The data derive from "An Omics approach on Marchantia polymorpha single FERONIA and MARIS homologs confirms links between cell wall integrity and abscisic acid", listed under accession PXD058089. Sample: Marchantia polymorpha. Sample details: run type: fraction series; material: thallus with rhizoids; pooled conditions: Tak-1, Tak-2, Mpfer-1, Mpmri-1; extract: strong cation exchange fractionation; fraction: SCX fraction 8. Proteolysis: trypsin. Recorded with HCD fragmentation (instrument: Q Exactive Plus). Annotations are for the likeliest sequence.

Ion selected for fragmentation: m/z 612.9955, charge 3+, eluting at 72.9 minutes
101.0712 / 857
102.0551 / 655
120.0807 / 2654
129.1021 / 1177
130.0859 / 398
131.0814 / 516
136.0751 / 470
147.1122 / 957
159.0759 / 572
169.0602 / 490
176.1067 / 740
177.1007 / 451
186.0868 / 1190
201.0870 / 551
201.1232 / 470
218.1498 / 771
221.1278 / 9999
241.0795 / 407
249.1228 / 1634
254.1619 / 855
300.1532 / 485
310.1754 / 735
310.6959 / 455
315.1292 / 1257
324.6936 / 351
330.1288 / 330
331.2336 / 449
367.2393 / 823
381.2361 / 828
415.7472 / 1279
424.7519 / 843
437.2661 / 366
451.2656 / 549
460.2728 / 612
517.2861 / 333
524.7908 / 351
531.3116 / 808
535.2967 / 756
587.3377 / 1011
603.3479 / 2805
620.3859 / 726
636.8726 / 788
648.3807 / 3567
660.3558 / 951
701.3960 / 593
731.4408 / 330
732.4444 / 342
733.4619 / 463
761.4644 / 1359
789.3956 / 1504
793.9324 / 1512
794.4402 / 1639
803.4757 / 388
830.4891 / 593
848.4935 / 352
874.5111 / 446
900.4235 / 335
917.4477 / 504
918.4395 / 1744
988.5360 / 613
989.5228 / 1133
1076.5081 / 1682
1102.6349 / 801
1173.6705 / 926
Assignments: [(648.3807, "b6"), (918.4395, "y8"), (1076.5081, "y10"), (789.3956, "y7"), (761.4644, "b7"), (415.7472, "b8-H2O²⁺"), (129.1021, "y1-H2O"), (147.1122, "y1"), (660.3558, "y6"), (254.1619, "b2"), (424.7519, "b8²⁺"), (381.2361, "b7²⁺"), (531.3116, "y5"), (218.1498, "y2"), (535.2967, "b5"), (620.3859, "a6"), (102.0551, "imm(E)"), (460.2728, "y4"), (830.4891, "b8-H2O"), (451.2656, "b9-H2O²⁺"), (201.1232, "y2-NH3"), (331.2336, "y3"), (130.0859, "y1-NH3"), (848.4935, "b8"), (524.7908, "b10²⁺"), (324.6936, "b6²⁺"), (900.4235, "y8-H2O"), (517.2861, "b5-H2O"), (330.1288, "AEE internal")]
Call: PRPPSLLSAEEEAEIAK [near certain, 99%]
Elemental formula: C80H133N21O28 | Monoisotopic mass: 1835.9629 Da | Precursor mass error: +1.0 ppm | Intensity explained: 40% | Backbone bonds with an ion: 13 of 16 | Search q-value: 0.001 | Protein match: Eukaryotic translation initiation factor 3 subunit B (AXG93_2646s1190, A0A176W7B0) | Organism: Marchantia polymorpha | Residues whose order the peaks leave open: P1-R2, P3-S5